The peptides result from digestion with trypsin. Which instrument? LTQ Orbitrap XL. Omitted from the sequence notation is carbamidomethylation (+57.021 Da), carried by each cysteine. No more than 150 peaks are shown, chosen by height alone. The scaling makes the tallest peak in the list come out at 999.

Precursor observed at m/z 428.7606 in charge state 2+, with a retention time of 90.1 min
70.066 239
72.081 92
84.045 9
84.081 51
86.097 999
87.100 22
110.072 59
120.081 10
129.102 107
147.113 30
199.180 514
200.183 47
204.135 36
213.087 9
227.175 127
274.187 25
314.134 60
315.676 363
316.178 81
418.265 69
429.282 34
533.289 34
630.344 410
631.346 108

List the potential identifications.
* LLPDTLGK (prob. 99%)

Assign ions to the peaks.
70.066 -> Imm-P, 84.081 -> Imm-K-NH3, 86.097 -> Imm-L/I, 87.100 -> Imm-L/I isotope, 129.102 -> y1-H2O, 147.113 -> y1, 199.180 -> a2, 200.183 -> a2 isotope, 204.135 -> y2, 213.087 -> int PD, 227.175 -> b2, 314.134 -> int PDT, 315.676 -> y6++, 316.178 -> y6++ isotope, 418.265 -> y4, 533.289 -> y5, 630.344 -> y6, 631.346 -> y6 isotope

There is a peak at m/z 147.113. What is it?
Ion y1 is the peak at m/z 147.113: the last residue (K), charge 1+.